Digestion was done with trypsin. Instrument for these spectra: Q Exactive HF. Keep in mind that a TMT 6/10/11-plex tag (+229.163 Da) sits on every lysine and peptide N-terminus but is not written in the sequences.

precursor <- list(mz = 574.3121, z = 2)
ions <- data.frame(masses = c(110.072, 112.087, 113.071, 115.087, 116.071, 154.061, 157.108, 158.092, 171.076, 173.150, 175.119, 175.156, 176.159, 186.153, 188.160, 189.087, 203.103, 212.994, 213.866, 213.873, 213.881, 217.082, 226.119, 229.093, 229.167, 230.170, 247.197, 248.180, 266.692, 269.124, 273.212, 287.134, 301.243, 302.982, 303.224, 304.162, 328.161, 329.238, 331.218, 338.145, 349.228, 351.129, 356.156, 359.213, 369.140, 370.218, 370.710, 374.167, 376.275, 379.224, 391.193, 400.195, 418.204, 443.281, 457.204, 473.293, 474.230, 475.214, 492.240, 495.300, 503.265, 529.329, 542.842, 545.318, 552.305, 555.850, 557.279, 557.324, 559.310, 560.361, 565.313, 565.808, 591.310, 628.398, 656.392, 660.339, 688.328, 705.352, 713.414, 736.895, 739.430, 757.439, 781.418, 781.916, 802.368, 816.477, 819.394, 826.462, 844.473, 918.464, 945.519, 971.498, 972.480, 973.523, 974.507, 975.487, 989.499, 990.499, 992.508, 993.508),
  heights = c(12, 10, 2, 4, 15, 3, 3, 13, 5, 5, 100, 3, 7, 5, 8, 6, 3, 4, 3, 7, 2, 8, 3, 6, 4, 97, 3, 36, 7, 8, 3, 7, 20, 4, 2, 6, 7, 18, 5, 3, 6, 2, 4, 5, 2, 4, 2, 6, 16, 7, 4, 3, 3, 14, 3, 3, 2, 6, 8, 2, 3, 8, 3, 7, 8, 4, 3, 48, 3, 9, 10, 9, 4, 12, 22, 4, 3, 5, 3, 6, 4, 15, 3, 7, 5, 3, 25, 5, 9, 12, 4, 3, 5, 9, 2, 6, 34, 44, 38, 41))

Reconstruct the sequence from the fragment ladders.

Precursor record: m/z 574.3121 | charge 2+ | neutral mass 1146.610 Da.

y series (read from the C-terminus; start 19.018, water plus a proton):
y1 175.119: +156.101 = R
y2 304.162: +129.043 = E
y3 391.193: +87.031 = S
y4 492.240: +101.047 = T
y5 591.310: +99.070 = V
y6 705.352: +114.042 = N
y7 819.394: +114.042 = N
From the last y ion up to MH+: 328.22 = V with the terminal +229.16

b ions: N-terminus first, starting mass one proton (1.007):
b1 329.238: +328.231 = V with the terminal +229.16
b2 443.281: +114.043 = N
b3 557.324: +114.043 = N
b4 656.392: +99.068 = V
b5 757.439: +101.047 = T
b6 844.473: +87.034 = S
b7 973.523: +129.050 = E
Step from the final b ion to the whole peptide (MH+ - H2O): 156.08 = R

This spectrum was matched to VNNVTSER, which has a computed mass of 1146.620 Da.

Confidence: 0.99
Ions assigned: y1 = 175.119, y2 = 304.162, y3 = 391.193, y4 = 492.240, y5 = 591.310, y6 = 705.352, y7 = 819.394, b1 = 329.238, b2 = 443.281, b3 = 557.324, b4 = 656.392, b5 = 757.439, b6 = 844.473, b7 = 973.523, y1-H2O = 157.108, y1-NH3 = 158.092, y2-NH3 = 287.134, y3-NH3 = 374.167, y4-H2O = 474.230, y4-NH3 = 475.214, y6-NH3 = 688.328, y7-NH3 = 802.368, b5-H2O = 739.430, b6-H2O = 826.462, a1 = 301.243, a3 = 529.329, a4 = 628.398, a6 = 816.477, a7 = 945.519, prec-H2O^2 = 565.313, prec-NH3^2 = 565.808, NNV internal = 328.161, imm. R-NH3 = 112.087, intact tag = 230.170